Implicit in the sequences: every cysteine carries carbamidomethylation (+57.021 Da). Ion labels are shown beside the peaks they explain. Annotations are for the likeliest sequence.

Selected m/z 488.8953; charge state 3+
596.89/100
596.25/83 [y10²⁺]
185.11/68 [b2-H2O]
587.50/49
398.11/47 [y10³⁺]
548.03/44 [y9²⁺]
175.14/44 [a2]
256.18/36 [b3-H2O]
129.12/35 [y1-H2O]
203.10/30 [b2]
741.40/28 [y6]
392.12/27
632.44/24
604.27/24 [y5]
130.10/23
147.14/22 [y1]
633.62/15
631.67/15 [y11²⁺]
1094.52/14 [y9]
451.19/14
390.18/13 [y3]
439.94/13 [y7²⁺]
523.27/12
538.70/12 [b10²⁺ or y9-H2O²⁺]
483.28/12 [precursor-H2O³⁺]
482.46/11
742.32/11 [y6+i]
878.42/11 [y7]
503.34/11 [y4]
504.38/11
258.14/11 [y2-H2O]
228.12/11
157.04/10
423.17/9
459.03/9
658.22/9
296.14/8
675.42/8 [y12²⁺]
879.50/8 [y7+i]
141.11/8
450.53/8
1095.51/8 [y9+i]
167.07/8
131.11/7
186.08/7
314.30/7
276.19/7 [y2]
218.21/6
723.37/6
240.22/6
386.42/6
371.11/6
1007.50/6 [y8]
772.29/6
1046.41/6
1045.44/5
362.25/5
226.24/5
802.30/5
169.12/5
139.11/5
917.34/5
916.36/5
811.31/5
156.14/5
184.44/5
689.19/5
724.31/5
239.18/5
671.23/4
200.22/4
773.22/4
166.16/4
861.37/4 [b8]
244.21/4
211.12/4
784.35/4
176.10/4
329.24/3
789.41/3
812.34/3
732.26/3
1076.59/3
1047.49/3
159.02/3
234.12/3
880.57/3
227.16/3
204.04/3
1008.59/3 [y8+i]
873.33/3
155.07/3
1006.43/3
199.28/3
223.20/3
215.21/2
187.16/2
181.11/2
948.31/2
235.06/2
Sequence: DSAPSEHHTLNEK
How sure: 99%
Lower-ranked matches: none
Modified residues: none | Elemental formula: C60H93N19O24 | Cleavages seen: 12 of 12 | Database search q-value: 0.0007 | Species: Homo sapiens

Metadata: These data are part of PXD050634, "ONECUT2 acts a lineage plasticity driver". The sample comes from Homo sapiens. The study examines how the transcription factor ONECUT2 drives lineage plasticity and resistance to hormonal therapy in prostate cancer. Conditions of this sample: treatment: Myc-Trap pull-down (bait ONECUT2-myc); extract: Myc-Trap immunoprecipitate, in-gel tryptic digest. The peptides come from proteins digested with trypsin. Source instrument: Orbitrap Fusion Lumos. Fragment masses are of low resolution, good to about 0.5 m/z.